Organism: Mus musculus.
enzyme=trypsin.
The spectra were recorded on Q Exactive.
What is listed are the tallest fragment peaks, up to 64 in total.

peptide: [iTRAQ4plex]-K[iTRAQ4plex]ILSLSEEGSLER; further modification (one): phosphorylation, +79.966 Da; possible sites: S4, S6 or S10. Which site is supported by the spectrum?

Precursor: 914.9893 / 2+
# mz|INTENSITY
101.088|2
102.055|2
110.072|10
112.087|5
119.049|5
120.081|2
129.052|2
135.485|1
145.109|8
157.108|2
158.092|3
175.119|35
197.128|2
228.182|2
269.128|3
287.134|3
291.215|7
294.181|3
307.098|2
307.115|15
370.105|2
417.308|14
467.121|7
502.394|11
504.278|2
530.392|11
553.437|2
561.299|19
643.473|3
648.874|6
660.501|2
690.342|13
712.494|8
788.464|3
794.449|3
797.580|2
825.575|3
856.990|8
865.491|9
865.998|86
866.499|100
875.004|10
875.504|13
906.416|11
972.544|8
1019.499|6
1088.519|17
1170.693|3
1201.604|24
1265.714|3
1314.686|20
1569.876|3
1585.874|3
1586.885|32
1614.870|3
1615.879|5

Checked against y(8) at 906.416 and y(9) at 1019.499: S4 fits, no fit for S6. Looking at y(5) at 561.299, y(6) at 690.342 and y(8) at 906.416, the match is with S4, not with S10. Site: S4. Peptide: [iTRAQ4plex]-K[iTRAQ4plex]ILS[Phospho]LSEEGSLER.

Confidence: confident, 99%
Fragment ions:
- y(1), 175.119
- y(4), 504.278
- y(5), 561.299
- y(6), 690.342
- y(8), 906.416
- y(9), 1019.499
- b(1), 417.308
- b(2), 530.392
- b(3), 643.473
- y(1)-H2O, 157.108
- y(1)-NH3, 158.092
- y(2)-NH3, 287.134
- y(10)-H3PO4, 1088.519
- y(11)-H3PO4, 1201.604
- y(12)-H3PO4, 1314.686
- b(4)-H3PO4, 712.494
- b(5)-H3PO4, 825.575
- b(8)-H3PO4, 1170.693
- a(2), 502.394
- p-H3PO4^2+, 865.998
- immonium E, 102.055
- immonium R-NH3, 112.087
- cleaved tag, 145.109
- p-H3PO4^2+ iso1, 866.499